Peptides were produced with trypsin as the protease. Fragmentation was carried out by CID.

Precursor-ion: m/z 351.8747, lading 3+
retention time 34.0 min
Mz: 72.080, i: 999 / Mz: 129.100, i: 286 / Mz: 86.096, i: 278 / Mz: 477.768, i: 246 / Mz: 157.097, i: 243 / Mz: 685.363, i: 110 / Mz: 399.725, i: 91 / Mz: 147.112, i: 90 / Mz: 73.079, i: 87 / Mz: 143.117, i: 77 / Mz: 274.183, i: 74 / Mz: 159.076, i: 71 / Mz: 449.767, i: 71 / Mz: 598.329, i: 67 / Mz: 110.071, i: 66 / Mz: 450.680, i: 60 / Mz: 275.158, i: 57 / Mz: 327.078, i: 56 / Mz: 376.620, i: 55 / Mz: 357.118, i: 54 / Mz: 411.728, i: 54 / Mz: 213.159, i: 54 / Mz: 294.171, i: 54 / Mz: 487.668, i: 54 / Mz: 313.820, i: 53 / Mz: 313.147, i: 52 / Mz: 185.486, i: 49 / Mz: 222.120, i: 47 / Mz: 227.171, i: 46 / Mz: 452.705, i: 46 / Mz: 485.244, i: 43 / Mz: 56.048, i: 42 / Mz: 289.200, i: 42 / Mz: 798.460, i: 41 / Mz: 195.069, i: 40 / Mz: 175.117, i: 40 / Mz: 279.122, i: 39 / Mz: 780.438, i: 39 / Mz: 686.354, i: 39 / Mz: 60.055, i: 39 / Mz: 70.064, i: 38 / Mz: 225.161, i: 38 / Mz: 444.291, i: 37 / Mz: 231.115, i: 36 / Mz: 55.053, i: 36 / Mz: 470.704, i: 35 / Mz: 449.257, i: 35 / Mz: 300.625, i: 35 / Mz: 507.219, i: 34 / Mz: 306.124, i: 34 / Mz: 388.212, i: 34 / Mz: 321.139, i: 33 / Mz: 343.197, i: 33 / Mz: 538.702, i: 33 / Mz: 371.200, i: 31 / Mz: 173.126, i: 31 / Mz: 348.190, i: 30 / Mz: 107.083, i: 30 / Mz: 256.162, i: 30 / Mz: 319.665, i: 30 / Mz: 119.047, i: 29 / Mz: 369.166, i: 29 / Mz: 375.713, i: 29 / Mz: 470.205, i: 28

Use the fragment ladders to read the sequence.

In neutral form, the 3+ precursor at m/z 351.8747 has a mass of 1052.602 Da.

y ladder, starting at 19.018 for water plus a proton, read from the C-terminus:
y1 147.112: +128.094 = K
y3 348.190: +201.078 = a gap that could be N + S
y4 485.244: +137.054 = H
y5 598.329: +113.085 = L/I
y6 685.363: +87.034 = S
y7 798.460: +113.097 = L/I
The gap from the last y ion to the whole peptide (MH+) is 255.15, which corresponds to a gap that could be R + V

b series, N-terminal residue first, counted from a proton (1.007):
b(n) 157.097: +156.090 = a gap that could be R, or G + V
b(n) 256.162: +99.065 = V

Result: [156.090]VLSLH[201.078]K, incomplete where a mass is shown. Any L could be I.

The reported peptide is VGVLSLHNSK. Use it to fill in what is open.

156.090 = VG (calculated 156.090)
201.078 = NS (calculated 201.075)
The peptide's calculated mass is 1052.598 Da.

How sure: confident
Peaks accounted for: 72.08 immonium V, 86.10 immonium L/I, 110.07 immonium H, 129.10 a2, 147.11 y1, 157.10 b2, 213.16 int VL, 256.16 b3, 348.19 y3, 399.73 y7²⁺, 449.26 y8²⁺, 477.77 y9²⁺, 485.24 y4, 598.33 y5, 685.36 y6, 780.44 y7-H2O, 798.46 y7